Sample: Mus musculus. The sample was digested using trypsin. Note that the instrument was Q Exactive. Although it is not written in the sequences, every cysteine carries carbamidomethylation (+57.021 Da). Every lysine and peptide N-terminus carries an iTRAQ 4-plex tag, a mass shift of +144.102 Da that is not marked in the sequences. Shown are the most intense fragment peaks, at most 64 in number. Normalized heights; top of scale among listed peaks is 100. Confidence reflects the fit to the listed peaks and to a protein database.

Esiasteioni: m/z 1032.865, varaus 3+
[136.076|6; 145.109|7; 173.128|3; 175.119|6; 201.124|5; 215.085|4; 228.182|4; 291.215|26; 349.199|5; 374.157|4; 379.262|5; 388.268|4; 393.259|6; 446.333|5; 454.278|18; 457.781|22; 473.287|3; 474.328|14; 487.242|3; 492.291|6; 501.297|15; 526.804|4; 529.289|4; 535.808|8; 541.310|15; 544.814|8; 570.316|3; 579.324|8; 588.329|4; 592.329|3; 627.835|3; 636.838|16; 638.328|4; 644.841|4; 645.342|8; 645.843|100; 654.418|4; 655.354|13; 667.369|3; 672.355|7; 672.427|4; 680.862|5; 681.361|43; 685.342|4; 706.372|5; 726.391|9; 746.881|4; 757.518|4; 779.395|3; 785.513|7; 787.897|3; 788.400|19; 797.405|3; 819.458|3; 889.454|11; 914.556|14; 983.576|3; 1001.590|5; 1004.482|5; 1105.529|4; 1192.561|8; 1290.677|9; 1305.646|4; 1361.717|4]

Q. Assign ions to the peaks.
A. {"imm. Y": 136.076, "intact tag": 145.109, "int. TV-CO": 173.128, "int. TV": 201.124, "y1": 291.215, "b5²⁺": 393.259, "a2": 446.333, "y2": 454.278, "b6²⁺": 457.781, "b2": 474.328, "b7-H2O²⁺": 492.291, "b7²⁺": 501.297, "b8-H2O²⁺": 535.808, "y3": 541.310, "b8²⁺": 544.814, "b9-H2O²⁺": 579.324, "b9²⁺": 588.329, "b10-H2O²⁺": 636.838, "y4-NH3": 638.328, "b10²⁺": 645.843, "b4-H2O": 654.418, "y4": 655.354, "b11-H2O²⁺": 672.355, "b4": 672.427, "b11²⁺": 681.361, "y5": 726.391, "b12²⁺": 746.881, "a5": 757.518, "b5": 785.513, "b13-H2O²⁺": 788.400, "b13²⁺": 797.405, "y6": 889.454, "b6": 914.556, "b7-H2O": 983.576, "b7": 1001.590, "y7": 1004.482, "y8": 1105.529, "y9": 1192.561, "b10": 1290.677, "y10": 1305.646, "b11": 1361.717}

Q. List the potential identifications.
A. GKPTLESSSDAMTVVLSTDYANSYK
Confidence: firm, 99%

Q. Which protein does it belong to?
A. CUB and zona pellucida-like domain-containing protein 1 (Cuzd1, P70412), residues 232 to 256.

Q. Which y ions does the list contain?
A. y1, y2, y3, y4, y5, y6, y7, y8, y9 and y10.

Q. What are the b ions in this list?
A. b2, b4, b5, b6, b7, b8, b9, b10, b11, b12 and b13.

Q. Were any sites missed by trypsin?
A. Zero.